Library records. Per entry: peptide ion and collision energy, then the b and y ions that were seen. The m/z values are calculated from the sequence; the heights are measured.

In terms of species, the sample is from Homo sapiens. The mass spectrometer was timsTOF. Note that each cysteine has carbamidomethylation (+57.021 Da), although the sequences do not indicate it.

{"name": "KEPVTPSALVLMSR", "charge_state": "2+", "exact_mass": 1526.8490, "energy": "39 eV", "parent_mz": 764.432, "mz_array": [258.145, 393.191, 454.266, 555.314, 605.344, 718.428, 789.465, 810.436, 876.497, 973.550, 1022.588, 1074.598, 1173.666, 1270.719], "intensity_array": [498, 122, 708, 556, 244, 488, 44, 351, 122, 1000, 317, 351, 137, 488], "assignment": ["b2", "y3", "b4", "b5", "y5", "y6", "y7", "b8", "y8", "y9", "b10", "y10", "y11", "y12"]}

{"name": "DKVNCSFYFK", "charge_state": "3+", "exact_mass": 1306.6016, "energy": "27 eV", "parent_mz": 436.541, "mz_array": [244.129, 294.181, 343.198, 457.241, 457.245, 604.313, 691.345, 851.372, 851.376], "intensity_array": [416, 990, 525, 644, 752, 297, 1000, 703, 733], "assignment": ["b2", "y2", "b3", "b4", "y3", "y4", "y5", "b7", "y6"]}

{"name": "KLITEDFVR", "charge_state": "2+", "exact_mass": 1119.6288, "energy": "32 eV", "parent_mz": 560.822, "mz_array": [355.270, 421.256, 536.283, 766.373, 847.456, 879.457, 946.524, 992.541], "intensity_array": [453, 302, 453, 436, 198, 1000, 529, 424], "assignment": ["b3", "y3", "y4", "y6", "b7", "y7", "b8", "y8"]}

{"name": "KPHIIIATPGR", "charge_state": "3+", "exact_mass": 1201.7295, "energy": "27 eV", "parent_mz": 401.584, "mz_array": [226.155, 329.193, 363.214, 430.241, 476.298, 501.278, 589.382, 614.362, 702.466, 727.446, 773.503, 840.530], "intensity_array": [386, 500, 505, 375, 973, 1000, 538, 457, 386, 337, 380, 239], "assignment": ["b2", "y3", "b3", "y4", "b4", "y5", "b5", "y6", "b6", "y7", "b7", "y8"]}

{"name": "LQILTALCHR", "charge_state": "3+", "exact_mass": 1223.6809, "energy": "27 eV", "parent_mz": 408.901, "mz_array": [242.150, 312.178, 355.234, 379.192, 435.734, 472.209, 492.276, 585.293, 656.330, 757.377, 870.461], "intensity_array": [66, 461, 186, 659, 54, 419, 527, 671, 443, 1000, 545], "assignment": ["b2", "y2", "b3", "y6²⁺", "y7²⁺", "y3", "y8²⁺", "y4", "y5", "y6", "y7"]}

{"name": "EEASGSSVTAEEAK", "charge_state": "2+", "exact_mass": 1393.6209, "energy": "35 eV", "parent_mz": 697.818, "mz_array": [218.150, 259.092, 330.130, 347.193, 417.162, 474.183, 476.235, 547.272, 561.215, 648.247, 648.320, 747.316, 747.388, 834.420, 848.363, 919.400, 921.452, 978.474, 1048.443, 1065.506, 1136.543, 1177.485], "intensity_array": [139, 416, 355, 168, 238, 327, 355, 405, 87, 136, 1000, 141, 522, 849, 129, 84, 337, 718, 70, 703, 411, 42], "assignment": ["y2", "b2", "b3", "y3", "b4", "b5", "y4", "y5", "b6", "b7", "y6", "b8", "y7", "y8", "b9", "b10", "y9", "y10", "b11", "y11", "y12", "b12"]}

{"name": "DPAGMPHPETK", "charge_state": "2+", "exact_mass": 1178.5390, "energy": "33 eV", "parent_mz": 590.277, "mz_array": [472.186, 474.256, 569.239, 611.315, 706.298, 708.367, 896.429, 932.393, 967.467], "intensity_array": [631, 1000, 584, 516, 438, 400, 908, 369, 300], "assignment": ["b5", "y4", "b6", "y5", "b7", "y6", "y8", "b9", "y9"]}

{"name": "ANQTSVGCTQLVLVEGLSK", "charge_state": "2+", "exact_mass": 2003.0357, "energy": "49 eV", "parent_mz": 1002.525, "mz_array": [234.145, 314.146, 404.250, 415.194, 533.293, 601.294, 632.361, 658.315, 745.445, 844.514, 1085.656, 1160.536, 1186.704, 1259.605, 1403.756], "intensity_array": [287, 812, 672, 541, 647, 443, 1000, 606, 738, 312, 582, 164, 164, 377, 82], "assignment": ["y2", "b3", "y4", "b4", "y5", "b6", "y6", "b7", "y7", "y8", "y10", "b11", "y11", "b12", "y13"]}